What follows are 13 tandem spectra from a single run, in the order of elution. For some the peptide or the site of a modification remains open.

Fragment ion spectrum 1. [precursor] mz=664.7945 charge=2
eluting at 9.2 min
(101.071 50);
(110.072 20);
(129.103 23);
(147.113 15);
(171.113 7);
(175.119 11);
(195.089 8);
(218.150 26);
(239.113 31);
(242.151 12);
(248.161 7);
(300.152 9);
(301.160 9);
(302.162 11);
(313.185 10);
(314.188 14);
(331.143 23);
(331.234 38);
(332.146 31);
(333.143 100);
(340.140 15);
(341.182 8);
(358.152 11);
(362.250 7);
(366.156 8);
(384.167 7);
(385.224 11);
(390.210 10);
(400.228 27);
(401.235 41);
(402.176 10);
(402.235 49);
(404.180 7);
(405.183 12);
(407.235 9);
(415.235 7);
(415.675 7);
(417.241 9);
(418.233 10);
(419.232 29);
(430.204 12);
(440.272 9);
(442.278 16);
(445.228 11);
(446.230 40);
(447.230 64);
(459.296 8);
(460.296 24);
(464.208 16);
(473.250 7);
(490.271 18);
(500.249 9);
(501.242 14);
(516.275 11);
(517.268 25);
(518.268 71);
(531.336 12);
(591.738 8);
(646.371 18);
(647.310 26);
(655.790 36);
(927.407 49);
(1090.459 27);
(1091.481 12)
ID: no reliable match
Neutral mass: 1327.574 Da

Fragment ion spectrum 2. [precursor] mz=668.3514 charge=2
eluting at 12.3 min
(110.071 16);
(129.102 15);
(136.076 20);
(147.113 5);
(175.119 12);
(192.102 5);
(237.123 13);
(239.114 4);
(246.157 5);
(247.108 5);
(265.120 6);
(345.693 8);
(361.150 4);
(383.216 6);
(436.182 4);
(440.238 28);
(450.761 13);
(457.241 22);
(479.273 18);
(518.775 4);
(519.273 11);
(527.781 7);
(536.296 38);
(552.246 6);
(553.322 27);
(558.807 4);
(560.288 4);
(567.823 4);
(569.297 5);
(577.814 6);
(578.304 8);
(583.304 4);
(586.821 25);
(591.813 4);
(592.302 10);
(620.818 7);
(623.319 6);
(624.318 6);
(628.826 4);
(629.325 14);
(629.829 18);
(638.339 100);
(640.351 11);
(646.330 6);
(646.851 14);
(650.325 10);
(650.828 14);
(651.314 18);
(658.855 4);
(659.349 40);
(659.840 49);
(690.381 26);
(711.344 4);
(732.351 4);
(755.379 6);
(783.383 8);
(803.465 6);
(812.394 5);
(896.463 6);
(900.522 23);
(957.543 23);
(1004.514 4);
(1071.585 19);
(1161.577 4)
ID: none found
Neutral mass: 1334.688 Da

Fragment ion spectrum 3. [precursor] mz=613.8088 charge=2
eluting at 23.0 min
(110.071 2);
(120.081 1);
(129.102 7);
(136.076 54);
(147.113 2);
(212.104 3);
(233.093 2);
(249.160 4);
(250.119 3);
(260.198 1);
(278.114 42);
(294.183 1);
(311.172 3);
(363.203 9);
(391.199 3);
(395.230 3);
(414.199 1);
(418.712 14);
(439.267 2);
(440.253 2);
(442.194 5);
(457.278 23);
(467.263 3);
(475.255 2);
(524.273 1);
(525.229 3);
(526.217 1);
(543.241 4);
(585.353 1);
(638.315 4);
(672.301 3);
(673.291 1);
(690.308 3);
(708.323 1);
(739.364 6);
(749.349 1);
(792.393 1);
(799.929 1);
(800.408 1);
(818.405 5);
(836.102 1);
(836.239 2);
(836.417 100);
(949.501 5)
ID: unidentified
Neutral mass: 1225.603 Da

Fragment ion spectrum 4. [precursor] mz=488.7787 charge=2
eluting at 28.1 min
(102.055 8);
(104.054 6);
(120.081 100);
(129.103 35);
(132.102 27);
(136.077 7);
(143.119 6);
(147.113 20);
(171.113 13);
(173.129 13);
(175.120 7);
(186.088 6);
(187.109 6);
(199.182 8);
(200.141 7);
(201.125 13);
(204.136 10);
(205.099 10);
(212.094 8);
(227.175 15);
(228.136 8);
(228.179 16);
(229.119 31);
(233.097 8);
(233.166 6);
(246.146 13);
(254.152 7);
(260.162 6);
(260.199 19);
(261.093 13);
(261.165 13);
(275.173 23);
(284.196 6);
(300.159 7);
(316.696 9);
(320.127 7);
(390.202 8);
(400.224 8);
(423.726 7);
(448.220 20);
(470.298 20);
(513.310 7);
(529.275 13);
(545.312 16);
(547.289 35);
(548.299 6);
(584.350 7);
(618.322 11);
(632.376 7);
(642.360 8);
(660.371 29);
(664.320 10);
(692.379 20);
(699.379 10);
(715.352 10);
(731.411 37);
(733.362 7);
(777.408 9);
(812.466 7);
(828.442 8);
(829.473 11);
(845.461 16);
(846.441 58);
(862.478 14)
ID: unknown
Neutral mass: 975.543 Da

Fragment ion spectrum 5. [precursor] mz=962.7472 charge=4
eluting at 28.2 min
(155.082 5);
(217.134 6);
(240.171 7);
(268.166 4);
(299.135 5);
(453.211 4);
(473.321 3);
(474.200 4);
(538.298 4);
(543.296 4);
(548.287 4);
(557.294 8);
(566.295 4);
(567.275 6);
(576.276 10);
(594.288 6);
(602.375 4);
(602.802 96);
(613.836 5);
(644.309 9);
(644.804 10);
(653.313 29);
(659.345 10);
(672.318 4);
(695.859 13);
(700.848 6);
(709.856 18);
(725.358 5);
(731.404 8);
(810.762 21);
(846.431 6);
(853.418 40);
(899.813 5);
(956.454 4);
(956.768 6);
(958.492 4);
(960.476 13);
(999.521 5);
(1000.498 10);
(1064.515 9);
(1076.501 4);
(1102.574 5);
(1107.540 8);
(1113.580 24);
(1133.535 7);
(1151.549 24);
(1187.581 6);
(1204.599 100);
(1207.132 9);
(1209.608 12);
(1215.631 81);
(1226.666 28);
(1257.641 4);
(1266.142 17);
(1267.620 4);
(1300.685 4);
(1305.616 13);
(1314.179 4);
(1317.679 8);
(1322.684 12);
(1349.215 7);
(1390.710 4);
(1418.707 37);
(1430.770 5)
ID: TGSGALTHGAPNSPGIPEDTTKNTLLIPFNDEEAVRK
Match confidence: 90%
Modified residues: none | Calculated monoisotopic mass: 3846.9388 Da | Precursor error: +5.4 ppm | Share of listed intensity explained: 83% | Backbone bonds with an ion: 16 of 36 | Neutral mass: 3846.960 Da
Peak annotations: 155.082 -> int(PG), 268.166 -> int(PGI), 299.135 -> int(PNS), 453.211 -> int(PNSPG), 473.321 -> y4, 474.200 -> int(PFND), 566.295 -> int(PNSPGI), 567.275 -> b13-H2O 2+, 576.276 -> b13 2+, 594.288 -> y10-NH3 2+, 602.802 -> y10 2+, 644.309 -> b15-H2O 2+, 644.804 -> b15-NH3 2+, 653.313 -> b15 2+, 659.345 -> y11 2+, 672.318 -> int(PEDTTK), 700.848 -> b16-H2O 2+, 709.856 -> b16 2+, 725.358 -> b8, 731.404 -> y6, 810.762 -> y21 3+, 846.431 -> y7, 853.418 -> b10, 899.813 -> y24 3+, 958.492 -> parent-NH3 4+, 960.476 -> y8, 1064.515 -> b12, 1102.574 -> y19 2+, 1107.540 -> y9, 1133.535 -> b13-H2O, 1151.549 -> b13, 1187.581 -> y10-NH3, 1204.599 -> y10, 1209.608 -> b25 2+, 1215.631 -> y21 2+, 1257.641 -> b26-NH3 2+, 1266.142 -> b26 2+, 1300.685 -> y23 2+, 1305.616 -> b15, 1314.179 -> b27-NH3 2+, 1317.679 -> y11, 1322.684 -> b27 2+, 1349.215 -> y24 2+, 1390.710 -> a16, 1418.707 -> b16, 1430.770 -> y12

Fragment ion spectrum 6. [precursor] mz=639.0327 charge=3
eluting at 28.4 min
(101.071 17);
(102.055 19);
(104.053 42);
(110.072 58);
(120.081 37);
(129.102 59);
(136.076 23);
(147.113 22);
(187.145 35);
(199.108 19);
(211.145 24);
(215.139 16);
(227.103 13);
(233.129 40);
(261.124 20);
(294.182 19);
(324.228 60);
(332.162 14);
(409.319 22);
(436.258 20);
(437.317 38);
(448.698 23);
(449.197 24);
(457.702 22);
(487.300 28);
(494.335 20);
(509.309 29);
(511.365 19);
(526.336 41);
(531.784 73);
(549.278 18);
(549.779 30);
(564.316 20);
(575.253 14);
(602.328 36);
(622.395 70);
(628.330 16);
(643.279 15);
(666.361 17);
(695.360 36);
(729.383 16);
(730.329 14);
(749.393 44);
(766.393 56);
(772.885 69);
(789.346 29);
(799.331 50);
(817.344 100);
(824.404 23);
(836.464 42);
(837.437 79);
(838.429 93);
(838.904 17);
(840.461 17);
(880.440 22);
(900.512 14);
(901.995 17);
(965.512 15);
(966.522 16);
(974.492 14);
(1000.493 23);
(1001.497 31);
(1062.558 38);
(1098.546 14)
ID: no confident match
Neutral mass: 1914.076 Da
A peptide near this m/z would explain some peaks: NQRDESSPYAAMQAAFK/3 at m/z 638.63, with 147.113 -> y1, 294.182 -> y2, 436.258 -> y4, 564.316 -> y5, 643.279 -> b5, 766.393 -> y7, 817.344 -> b7, 1000.493 -> y9

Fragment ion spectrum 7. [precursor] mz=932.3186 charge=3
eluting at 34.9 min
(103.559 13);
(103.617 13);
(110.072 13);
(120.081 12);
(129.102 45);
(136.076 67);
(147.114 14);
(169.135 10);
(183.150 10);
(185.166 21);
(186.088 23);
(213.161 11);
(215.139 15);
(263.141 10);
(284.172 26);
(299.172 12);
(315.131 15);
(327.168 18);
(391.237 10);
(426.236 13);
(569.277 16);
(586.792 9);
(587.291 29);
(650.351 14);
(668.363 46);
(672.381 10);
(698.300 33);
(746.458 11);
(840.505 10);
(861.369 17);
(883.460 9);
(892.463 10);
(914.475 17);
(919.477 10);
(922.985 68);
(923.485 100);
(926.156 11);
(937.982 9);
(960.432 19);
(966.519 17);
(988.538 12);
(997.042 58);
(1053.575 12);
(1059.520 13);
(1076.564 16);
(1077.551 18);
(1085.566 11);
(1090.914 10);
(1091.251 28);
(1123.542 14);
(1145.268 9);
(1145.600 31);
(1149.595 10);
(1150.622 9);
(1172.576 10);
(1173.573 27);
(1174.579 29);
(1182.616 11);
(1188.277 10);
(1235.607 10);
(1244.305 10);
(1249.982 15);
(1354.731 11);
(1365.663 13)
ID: no confident match
Neutral mass: 2793.934 Da

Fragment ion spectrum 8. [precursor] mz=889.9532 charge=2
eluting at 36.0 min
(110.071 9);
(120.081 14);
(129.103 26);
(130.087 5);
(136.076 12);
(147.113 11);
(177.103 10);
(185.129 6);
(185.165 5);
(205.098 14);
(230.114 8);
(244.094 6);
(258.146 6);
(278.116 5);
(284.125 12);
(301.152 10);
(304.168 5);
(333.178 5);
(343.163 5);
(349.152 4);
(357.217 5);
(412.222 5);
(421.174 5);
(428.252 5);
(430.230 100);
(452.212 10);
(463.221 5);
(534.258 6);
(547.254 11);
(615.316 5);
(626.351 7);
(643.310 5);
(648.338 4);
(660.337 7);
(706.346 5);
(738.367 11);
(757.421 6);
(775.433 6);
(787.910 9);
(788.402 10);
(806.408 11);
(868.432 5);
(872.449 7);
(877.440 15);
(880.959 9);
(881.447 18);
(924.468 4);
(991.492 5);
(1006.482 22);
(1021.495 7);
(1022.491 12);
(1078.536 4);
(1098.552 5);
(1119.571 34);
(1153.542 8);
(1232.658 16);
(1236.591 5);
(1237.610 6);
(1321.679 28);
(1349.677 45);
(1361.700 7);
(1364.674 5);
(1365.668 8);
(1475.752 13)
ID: none found
Neutral mass: 1777.892 Da

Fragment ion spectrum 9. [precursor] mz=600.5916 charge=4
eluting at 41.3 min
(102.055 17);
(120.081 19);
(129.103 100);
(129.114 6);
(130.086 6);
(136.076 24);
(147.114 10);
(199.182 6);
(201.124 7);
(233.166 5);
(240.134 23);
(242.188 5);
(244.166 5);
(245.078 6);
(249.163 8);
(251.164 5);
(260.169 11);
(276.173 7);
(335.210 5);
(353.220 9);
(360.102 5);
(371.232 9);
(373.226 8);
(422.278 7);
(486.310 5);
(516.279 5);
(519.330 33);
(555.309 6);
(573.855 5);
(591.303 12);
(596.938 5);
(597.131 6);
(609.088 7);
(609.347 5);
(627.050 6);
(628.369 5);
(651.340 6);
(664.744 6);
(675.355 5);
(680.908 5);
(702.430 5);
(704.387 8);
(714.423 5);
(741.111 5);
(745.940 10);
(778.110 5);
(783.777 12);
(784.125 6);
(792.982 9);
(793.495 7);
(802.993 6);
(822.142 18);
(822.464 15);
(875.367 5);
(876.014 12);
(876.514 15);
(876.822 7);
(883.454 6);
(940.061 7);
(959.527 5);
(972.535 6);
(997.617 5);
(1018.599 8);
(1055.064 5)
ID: no peptide assigned
Neutral mass: 2398.337 Da

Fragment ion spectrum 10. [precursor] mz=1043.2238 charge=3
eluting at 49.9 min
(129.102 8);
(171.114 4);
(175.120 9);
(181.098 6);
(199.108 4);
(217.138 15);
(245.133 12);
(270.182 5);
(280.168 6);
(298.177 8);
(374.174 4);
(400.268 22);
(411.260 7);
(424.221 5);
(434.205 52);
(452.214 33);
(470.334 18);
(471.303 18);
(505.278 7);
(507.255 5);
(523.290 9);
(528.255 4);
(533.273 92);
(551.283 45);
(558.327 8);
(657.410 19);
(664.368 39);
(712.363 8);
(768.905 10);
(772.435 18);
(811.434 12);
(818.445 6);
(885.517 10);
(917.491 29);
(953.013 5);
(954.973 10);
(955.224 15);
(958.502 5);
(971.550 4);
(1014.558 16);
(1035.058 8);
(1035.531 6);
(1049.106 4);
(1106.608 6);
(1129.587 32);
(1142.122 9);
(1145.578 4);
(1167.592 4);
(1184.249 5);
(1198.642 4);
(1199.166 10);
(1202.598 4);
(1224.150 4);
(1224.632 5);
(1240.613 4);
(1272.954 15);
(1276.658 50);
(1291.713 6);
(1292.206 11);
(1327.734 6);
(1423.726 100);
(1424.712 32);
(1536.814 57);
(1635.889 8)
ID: not identified
Neutral mass: 3126.650 Da

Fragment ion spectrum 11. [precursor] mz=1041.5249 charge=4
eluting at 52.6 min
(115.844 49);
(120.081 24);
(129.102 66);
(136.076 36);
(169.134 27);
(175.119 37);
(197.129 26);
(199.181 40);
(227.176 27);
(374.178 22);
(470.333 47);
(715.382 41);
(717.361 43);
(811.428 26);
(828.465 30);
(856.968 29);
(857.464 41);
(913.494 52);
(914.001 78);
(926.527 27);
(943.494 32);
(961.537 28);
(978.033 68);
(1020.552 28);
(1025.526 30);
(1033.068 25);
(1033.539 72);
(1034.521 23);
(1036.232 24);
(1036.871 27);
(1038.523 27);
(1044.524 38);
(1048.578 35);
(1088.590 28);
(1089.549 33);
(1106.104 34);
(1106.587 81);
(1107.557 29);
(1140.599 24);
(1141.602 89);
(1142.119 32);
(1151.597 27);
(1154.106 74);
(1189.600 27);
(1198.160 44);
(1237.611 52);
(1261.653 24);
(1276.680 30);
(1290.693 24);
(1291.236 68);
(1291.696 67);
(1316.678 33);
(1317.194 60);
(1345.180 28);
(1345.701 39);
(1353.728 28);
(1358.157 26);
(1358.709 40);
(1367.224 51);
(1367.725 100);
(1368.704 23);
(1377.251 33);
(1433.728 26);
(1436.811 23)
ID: unknown
Neutral mass: 4162.070 Da

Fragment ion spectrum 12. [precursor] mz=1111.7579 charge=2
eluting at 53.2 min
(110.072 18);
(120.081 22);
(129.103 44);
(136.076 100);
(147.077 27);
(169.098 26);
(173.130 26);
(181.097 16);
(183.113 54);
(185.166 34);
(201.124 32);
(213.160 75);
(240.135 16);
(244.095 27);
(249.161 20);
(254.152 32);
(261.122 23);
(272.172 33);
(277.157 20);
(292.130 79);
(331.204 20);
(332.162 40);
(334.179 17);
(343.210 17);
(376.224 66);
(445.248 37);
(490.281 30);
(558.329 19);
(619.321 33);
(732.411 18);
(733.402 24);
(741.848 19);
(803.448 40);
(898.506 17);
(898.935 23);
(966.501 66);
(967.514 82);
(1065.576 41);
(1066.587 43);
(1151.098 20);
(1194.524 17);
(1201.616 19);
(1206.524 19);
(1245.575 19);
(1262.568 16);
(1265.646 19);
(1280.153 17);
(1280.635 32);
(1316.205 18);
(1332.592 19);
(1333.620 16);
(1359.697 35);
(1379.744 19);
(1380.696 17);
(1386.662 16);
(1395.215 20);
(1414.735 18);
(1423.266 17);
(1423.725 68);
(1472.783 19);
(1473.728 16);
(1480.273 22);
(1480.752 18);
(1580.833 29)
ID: none found
Neutral mass: 2221.501 Da
A peptide near this m/z would explain some peaks: VLYLGASAGTTPSHVADIAENSLVYALEFAPR/3 at m/z 1111.59, with 213.160 -> b2, 272.172 -> y2, 343.210 -> y3, 376.224 -> b3, 490.281 -> y4, 619.321 -> y5, 966.501 -> y8, 1065.576 -> y9

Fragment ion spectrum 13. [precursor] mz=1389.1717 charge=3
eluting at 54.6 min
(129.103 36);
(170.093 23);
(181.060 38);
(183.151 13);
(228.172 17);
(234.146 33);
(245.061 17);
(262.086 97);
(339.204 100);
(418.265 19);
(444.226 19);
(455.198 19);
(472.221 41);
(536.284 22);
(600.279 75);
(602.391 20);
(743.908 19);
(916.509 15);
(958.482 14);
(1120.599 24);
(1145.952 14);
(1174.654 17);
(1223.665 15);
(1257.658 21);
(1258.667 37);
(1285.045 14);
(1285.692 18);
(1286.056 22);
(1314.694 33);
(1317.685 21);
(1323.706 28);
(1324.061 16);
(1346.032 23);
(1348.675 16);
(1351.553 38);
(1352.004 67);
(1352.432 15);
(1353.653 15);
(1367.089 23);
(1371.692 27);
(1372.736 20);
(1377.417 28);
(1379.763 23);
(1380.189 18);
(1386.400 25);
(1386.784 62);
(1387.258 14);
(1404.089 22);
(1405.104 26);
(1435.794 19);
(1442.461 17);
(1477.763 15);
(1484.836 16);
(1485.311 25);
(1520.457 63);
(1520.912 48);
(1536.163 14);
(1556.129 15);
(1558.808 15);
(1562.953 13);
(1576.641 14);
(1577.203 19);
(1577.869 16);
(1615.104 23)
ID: unknown
Neutral mass: 4164.493 Da

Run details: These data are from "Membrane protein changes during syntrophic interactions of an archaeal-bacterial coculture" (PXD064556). Species listed for the study: Nitratidesulfovibrio vulgaris str. Hildenborough and Methanococcus maripaludis S2. The study examines how membrane proteins change when the methanogenic archaeon Methanococcus maripaludis grows in syntrophic coculture with the bacterium Desulfovibrio vulgaris. Monocultures of each partner and cocultures were grown anaerobically in CCMA medium to stationary phase, in 5 biological replicates each, and analysed by label-free proteomics. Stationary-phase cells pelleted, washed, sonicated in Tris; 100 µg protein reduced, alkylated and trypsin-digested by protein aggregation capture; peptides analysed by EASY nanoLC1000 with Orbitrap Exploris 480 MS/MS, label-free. The sample: treatment: monoculture; material: whole cells; medium: CCMA medium, anaerobic, 37 °C; time: stationary phase. The peptides result from digestion with trypsin. How were the spectra acquired? On Orbitrap Exploris 480, using HCD.